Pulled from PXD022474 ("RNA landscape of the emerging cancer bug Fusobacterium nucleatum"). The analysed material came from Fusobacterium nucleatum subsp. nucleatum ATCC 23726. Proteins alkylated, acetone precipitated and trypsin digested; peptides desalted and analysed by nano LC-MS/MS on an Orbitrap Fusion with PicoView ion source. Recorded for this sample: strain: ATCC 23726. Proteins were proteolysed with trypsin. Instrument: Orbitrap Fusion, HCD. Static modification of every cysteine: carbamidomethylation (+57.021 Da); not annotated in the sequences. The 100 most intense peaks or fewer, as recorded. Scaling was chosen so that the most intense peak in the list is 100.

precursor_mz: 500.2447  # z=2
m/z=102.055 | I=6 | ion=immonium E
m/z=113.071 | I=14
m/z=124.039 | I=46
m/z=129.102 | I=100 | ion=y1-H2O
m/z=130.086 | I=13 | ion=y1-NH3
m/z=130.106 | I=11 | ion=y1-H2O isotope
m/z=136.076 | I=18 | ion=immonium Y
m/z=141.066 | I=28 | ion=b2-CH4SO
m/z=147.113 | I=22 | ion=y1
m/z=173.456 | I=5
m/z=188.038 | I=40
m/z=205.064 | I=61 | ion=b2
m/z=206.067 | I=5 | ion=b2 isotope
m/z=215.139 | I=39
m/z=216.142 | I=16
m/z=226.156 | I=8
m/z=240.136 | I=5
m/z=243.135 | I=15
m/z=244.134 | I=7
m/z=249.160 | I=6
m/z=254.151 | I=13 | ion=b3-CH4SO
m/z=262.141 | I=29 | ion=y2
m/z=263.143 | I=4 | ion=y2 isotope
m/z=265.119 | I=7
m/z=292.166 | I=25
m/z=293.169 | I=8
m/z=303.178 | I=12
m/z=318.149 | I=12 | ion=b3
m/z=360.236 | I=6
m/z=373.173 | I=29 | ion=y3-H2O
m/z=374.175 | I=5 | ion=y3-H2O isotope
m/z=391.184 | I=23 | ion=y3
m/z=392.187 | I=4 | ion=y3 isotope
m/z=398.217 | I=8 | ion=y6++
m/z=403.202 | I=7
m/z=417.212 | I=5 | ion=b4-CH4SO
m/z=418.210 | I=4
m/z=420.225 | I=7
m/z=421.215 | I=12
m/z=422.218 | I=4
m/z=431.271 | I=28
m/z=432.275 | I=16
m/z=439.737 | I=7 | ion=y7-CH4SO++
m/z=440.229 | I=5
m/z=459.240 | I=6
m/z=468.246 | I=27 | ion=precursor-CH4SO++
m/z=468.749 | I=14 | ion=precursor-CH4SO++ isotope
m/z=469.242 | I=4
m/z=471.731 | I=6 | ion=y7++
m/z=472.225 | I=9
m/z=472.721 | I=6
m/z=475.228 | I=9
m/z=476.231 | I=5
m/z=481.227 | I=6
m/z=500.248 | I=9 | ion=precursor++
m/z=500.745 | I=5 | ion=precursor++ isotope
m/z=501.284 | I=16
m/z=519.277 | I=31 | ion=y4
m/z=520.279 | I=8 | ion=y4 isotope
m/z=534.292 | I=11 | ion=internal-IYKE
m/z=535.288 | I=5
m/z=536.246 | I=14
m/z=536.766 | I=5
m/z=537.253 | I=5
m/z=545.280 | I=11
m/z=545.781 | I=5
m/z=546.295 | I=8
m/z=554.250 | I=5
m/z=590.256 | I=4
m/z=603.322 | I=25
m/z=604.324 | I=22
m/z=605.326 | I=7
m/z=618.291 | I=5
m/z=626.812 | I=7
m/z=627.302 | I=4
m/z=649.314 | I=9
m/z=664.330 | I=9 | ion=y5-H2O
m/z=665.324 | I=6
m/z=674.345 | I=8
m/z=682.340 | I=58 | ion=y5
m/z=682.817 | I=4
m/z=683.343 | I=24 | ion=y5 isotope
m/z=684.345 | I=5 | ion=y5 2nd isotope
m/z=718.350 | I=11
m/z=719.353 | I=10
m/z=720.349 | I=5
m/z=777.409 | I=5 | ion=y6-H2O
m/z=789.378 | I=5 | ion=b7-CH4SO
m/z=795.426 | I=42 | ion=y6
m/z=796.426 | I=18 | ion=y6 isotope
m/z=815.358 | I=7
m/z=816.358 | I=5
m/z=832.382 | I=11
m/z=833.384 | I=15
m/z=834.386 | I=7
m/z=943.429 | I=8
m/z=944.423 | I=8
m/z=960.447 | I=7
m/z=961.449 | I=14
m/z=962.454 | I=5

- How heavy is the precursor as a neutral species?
  Using (m/z − 1.00728) × 2, the mass is 998.475 Da.

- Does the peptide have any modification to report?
  Yep: oxidation on M2.

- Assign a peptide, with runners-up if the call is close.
  GM[+15.9949]IYKEDK, probability 99%

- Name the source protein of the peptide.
  MORN repeat protein (HMPREF0397_0213, D5RAH8), residues 181 to 188.

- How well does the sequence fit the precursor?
  The m/z should be 500.2444 in theory, so the error is +0.6 ppm.

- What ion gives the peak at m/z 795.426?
  mz=795.426; ion=y6; description=the last 6 residues (IYKEDK), charge 1+

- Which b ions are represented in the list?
  b2 and b3.